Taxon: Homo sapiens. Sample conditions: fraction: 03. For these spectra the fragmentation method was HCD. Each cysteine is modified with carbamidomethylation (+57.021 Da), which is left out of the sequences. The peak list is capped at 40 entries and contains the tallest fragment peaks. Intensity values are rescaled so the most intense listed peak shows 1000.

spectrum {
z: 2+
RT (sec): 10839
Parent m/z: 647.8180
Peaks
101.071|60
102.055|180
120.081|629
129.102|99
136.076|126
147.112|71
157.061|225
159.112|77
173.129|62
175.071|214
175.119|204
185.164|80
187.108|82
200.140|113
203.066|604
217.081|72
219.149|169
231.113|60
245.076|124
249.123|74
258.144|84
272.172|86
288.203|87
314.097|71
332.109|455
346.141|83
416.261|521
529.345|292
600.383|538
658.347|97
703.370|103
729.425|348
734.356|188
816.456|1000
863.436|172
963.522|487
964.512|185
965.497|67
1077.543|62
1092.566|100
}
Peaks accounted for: 175.119 is y1 +R | 288.203 is y2 +L | 416.261 is y4 +GA | 529.345 is y5 +I | 600.383 is y6 +A | 729.425 is y7 +E | 816.456 is y8 +S | 963.522 is y9 +F | 1092.566 is y10 +E | 203.066 is b2 +SD | 332.109 is b3 +E | 314.097 is b3-H2O | 175.071 is a2 | 217.081 is int SE | 245.076 is int DE | 102.055 is Imm-E | 120.081 is Imm-F
Best candidate: SDEFSEAIGALR
Match confidence: very high
Theoretical neutral mass: 1293.6201 Da; Mass error: +1.0 ppm; Bonds covered: 9 of 11; Source protein: EH domain-containing protein 2 (EHD2, Q9NZN4); Position in protein: 197-208